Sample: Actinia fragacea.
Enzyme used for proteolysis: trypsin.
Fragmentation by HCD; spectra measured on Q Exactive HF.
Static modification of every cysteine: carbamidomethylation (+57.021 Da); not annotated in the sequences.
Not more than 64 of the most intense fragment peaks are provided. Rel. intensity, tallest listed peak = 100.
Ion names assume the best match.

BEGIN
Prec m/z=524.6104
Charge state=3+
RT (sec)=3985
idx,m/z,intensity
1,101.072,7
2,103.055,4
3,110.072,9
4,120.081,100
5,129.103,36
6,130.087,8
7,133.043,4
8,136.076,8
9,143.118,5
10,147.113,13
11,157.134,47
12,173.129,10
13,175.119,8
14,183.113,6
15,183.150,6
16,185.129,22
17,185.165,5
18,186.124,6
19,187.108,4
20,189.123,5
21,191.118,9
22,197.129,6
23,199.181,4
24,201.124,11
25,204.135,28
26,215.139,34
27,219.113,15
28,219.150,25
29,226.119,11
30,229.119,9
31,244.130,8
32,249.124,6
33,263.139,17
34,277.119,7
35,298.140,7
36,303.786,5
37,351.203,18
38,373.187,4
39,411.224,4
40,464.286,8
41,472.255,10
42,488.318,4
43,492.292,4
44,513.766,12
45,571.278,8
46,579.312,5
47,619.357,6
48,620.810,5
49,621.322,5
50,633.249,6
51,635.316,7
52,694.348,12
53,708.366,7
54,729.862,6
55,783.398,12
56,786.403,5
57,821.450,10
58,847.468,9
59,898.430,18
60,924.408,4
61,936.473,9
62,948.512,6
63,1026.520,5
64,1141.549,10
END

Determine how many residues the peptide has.
Length: 14 residues.

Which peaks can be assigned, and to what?
120.081 -> imm F, 157.134 -> a2, 129.103 -> y1-H2O, 204.135 -> y2, 185.129 -> b2, 351.203 -> y3, 898.430 -> y8, 219.113 -> AF internal, 147.113 -> y1, 694.348 -> y12++, 783.398 -> y7, 513.766 -> y9++, 201.124 -> DI-CO internal, 1141.549 -> y10, 191.118 -> AF-CO internal, 229.119 -> DI internal, 464.286 -> y4, 130.087 -> y1-NH3, 571.278 -> y10++, 244.130 -> DK internal, 708.366 -> y6-H2O, 729.862 -> y13++, 186.124 -> y2-H2O, 620.810 -> y11++, 1026.520 -> y9, 786.403 -> p++, 579.312 -> y5, 187.108 -> y2-NH3

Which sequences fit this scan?
  LAFVDKDGFDIFGK (prob. 0.99)

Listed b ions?
b2.

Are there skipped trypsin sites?
1, on the C-terminal side of K6.

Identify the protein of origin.
Uncharacterized protein LOC116296688 (LOC116296688, A0A6P8HZ90, Actinia tenebrosa), residues 459 to 472; the same sequence is also encoded elsewhere (other genes: 1).